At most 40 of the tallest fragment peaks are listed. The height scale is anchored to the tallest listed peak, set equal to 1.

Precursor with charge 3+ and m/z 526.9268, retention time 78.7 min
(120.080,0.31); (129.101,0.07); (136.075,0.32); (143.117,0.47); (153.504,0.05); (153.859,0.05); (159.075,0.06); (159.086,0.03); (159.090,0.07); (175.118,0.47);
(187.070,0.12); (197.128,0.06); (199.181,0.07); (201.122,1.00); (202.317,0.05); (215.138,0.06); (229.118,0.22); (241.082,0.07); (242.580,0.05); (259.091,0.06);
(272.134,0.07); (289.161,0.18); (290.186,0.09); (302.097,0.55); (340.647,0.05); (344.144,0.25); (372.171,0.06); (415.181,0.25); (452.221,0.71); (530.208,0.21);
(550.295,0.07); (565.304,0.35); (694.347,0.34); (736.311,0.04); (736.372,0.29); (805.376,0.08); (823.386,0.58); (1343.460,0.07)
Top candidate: DLDADLIEELYNR
Estimated confidence: almost certain, 99%
Molecular formula: C68H107N17O26 | Calculated monoisotopic mass: 1577.7573 Da | Share of listed intensity explained: 75% | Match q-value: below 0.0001 | From protein: TauD/TfdA-like domain-containing protein (PHATRDRAFT_49639, B7GBB0) | Residues: 221-233 | Organism: Phaeodactylum tricornutum | Order not fixed by the main ion series: D1-L2
Fragment assignments: a2+ 201.122, y3+ 452.221, y6+ 823.386, int. DAD 302.097, y1+ 175.118, y4+ 565.304, y5+ 694.347, immonium Y 136.075, b3+ 344.144, b4+ 415.181, b2+ 229.118, b5+ 530.208, y2+ 289.161, int. DA 187.070, y6-H2O+ 805.376, int. EE-H2O 241.082, y2-NH3+ 272.134, int. DA-CO 159.075, int. EE 259.091

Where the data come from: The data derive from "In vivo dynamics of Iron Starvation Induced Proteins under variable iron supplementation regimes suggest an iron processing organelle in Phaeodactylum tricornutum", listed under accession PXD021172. Material from Phaeodactylum tricornutum was analysed. The sample: material: cells. The digesting enzyme was trypsin. Acquisition instrument: Q Exactive Plus.